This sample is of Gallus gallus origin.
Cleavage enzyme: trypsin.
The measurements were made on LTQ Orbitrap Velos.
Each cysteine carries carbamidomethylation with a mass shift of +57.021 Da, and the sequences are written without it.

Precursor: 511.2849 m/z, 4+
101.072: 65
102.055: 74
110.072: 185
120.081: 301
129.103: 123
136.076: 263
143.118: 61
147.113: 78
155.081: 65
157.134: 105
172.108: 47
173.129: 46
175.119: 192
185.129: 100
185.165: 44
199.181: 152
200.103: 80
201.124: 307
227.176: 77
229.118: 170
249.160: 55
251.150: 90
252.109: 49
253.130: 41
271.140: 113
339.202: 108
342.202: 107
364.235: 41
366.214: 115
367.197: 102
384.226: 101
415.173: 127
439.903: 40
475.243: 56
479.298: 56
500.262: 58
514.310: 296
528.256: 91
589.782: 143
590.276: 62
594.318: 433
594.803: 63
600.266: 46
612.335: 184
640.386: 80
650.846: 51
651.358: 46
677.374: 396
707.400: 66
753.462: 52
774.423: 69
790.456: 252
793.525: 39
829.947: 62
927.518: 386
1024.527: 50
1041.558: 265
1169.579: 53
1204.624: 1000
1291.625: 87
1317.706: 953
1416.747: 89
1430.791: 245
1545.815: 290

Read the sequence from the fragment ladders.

The precursor, m/z 511.2849 with charge state 4+, has neutral mass 2041.110 Da.

y series read C-terminus first; origin at water plus a proton (19.018):
y1 175.119: +156.101 = R
y? 514.310: +339.191 = a gap (residues unknown)
y? 677.374: +163.064 = Y
y? 790.456: +113.082 = L/I
y? 927.518: +137.062 = H
y? 1041.558: +114.040 = N
y? 1204.624: +163.066 = Y
y? 1317.706: +113.082 = L/I
y? 1430.791: +113.085 = L/I
y? 1545.815: +115.024 = D
Beyond the last y ion, up to the whole peptide (MH+): 496.30 = a gap (residues unknown)

Reading the b ions from the N-terminus, with a proton (1.007) as the start:
b2 200.103: +199.096 = a gap (could be A + Q, in either order)
b3 271.140: +71.037 = A
b4 384.226: +113.086 = L/I
b6 612.335: +228.109 = a gap (could be D + L/I, or E + V, or M + P, in either order)

Across the two ladders, b 384.226 to the complement of y 1545.815: 113.08 = L/I

Together the steps give (199.096 Da)ALLDLLYNHLY(339.191 Da)R, with each open stretch written as its mass. L is written for L/I.

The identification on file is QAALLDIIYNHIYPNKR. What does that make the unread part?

The gap of 199.096 is QA, calculated 199.096.
The gap of 339.191 is PNK, calculated 339.191.
Total: 2041.111 Da calculated, 2041.110 Da from the precursor.

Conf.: near certain
Labelled peaks: a1+ (101.072), imm H (110.072), imm Y (136.076), internal AL-CO (157.134), y4+++ (172.108), y1+ (175.119), internal AL (185.129), internal LL-CO (199.181), b2+ (200.103), internal LD-CO (201.124), internal LL (227.176), internal LD (229.118), internal HI (251.150), internal NH (252.109), b3-H2O+ (253.130), b3+ (271.140), internal LLD (342.202), b4-H2O+ (366.214), b4-NH3+ (367.197), b4+ (384.226), internal YNH (415.173), y10+++ (439.903), b5-H2O+ (479.298), y4+ (514.310), internal IYNH (528.256), b6+ (612.335), y10-NH3++ (650.846), y5+ (677.374), y6+ (790.456), y13++ (829.947), y7+ (927.518), y8-NH3+ (1024.527), y8+ (1041.558), y9+ (1204.624), y10+ (1317.706), y11+ (1430.791), y12+ (1545.815)